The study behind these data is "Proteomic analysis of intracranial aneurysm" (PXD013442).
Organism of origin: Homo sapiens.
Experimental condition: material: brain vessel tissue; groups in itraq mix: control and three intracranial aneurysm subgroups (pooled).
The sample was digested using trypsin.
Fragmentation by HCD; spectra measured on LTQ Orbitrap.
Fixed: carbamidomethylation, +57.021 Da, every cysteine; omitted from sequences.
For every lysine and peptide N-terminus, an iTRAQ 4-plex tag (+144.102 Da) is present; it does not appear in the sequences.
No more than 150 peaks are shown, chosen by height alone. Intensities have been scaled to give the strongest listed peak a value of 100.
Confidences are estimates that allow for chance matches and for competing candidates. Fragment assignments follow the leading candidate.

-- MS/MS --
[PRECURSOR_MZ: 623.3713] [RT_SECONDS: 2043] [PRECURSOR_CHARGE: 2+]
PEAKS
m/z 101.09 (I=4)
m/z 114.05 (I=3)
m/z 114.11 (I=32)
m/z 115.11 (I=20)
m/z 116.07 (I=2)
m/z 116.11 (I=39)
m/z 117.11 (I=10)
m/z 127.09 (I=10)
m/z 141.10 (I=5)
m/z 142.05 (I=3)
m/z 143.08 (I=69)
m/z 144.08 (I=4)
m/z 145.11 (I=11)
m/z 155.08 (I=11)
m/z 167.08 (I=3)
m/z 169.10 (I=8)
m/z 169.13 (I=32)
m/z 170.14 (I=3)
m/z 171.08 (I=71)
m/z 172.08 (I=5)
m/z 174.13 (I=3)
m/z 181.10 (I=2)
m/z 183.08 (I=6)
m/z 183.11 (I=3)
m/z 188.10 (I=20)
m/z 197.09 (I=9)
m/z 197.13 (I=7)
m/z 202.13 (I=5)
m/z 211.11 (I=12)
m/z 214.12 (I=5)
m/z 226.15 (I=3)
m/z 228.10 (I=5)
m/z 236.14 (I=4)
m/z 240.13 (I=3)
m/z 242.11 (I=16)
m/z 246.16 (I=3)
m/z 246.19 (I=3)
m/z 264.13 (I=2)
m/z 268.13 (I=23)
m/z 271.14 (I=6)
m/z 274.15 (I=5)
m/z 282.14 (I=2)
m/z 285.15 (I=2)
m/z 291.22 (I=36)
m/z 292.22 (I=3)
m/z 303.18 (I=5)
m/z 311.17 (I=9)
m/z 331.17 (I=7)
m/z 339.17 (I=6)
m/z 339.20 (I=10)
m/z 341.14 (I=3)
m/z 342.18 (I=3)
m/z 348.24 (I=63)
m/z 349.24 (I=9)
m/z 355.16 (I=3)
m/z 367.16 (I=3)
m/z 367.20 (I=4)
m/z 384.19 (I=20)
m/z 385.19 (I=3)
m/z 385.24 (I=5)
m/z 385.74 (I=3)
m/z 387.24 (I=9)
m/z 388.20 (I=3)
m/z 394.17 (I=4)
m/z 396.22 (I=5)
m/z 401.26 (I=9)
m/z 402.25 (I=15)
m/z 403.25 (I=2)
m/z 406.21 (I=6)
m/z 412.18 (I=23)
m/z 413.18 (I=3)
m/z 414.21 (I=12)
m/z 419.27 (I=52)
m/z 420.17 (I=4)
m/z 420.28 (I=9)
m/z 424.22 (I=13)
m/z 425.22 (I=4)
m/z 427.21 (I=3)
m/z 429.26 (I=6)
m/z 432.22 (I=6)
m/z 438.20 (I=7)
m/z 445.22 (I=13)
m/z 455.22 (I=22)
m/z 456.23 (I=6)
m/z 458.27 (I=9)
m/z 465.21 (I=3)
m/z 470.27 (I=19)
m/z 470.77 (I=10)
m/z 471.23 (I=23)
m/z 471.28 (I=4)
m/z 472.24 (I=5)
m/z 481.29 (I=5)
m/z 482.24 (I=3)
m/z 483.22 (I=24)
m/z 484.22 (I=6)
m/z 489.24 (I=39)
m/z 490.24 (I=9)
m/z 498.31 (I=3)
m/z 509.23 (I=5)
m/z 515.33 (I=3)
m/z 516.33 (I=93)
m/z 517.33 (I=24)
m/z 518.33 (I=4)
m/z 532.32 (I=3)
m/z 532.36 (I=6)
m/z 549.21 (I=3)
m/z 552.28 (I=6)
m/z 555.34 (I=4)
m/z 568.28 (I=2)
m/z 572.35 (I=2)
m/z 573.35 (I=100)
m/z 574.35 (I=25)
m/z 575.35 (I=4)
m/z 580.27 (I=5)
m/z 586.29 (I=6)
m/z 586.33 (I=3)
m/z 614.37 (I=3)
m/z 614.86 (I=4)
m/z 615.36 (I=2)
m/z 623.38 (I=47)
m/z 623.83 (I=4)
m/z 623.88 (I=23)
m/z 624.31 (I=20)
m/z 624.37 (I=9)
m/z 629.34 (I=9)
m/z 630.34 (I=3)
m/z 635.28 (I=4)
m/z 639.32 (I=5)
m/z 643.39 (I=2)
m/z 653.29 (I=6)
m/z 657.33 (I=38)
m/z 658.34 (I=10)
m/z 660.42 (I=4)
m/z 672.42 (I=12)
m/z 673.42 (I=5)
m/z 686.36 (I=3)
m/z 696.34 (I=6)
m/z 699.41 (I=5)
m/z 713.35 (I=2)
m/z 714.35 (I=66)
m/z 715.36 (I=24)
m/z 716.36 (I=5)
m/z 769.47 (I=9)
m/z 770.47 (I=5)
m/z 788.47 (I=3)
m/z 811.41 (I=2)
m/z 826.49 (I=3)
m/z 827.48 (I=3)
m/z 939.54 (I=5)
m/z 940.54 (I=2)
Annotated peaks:
- 291.22: y1 +K
- 419.27: y2 +Q
- 532.36: y3 +I
- 660.42: y4 +Q
- 788.47: y5 +Q
- 274.15: b1 +E
- 387.24: b2 +L
- 458.27: b3 +A
- 586.33: b4 +Q
- 827.48: b6 +QI
- 401.26: y2-18
- 402.25: y2-17
- 515.33: y3-17
- 643.39: y4-17
- 246.16: a1
- 614.37: parent-18^2+
- 614.86: parent-17^2+
- 623.38: parent^2+
- 145.11: intact tag
- 114.11: tag reporter
- 115.11: tag reporter
- 116.11: tag reporter
- 117.11: tag reporter
- 292.22: y1 isotope
- 403.25: y2-17 isotope
- 420.28: y2 isotope
- 615.36: parent-17^2+ isotope
- 623.88: parent^2+ isotope
Potential peptides:
  ELAQQIQK: 90%
Mods: only the fixed ones; Share of listed intensity explained: 21%; Bonds covered: 7 of 7; Observed mass: 1244.728 Da; Order taken from the database: none